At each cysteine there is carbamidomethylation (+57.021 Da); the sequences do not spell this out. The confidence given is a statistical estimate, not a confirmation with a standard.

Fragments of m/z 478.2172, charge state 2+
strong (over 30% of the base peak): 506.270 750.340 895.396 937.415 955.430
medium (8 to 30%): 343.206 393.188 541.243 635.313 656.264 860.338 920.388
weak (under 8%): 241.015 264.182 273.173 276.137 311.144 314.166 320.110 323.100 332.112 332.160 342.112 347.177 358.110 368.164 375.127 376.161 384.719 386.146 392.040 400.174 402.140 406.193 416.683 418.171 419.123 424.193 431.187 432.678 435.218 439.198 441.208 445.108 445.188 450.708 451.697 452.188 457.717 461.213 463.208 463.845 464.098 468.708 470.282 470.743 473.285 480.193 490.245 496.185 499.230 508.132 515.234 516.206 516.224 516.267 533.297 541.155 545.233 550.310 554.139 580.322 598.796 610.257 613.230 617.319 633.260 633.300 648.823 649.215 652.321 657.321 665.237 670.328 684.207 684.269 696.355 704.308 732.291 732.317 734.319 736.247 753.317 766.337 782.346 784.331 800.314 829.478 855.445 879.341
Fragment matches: -
Rank 1: not identified
Measured neutral mass: 954.420 Da

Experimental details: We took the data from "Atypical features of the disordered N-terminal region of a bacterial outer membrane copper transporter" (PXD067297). The sample was taken from Caulobacter vibrioides NA1000. Sample conditions: strain: NA1000; medium: PYE. Proteins were proteolysed with trypsin. Acquisition instrument: timsTOF Pro.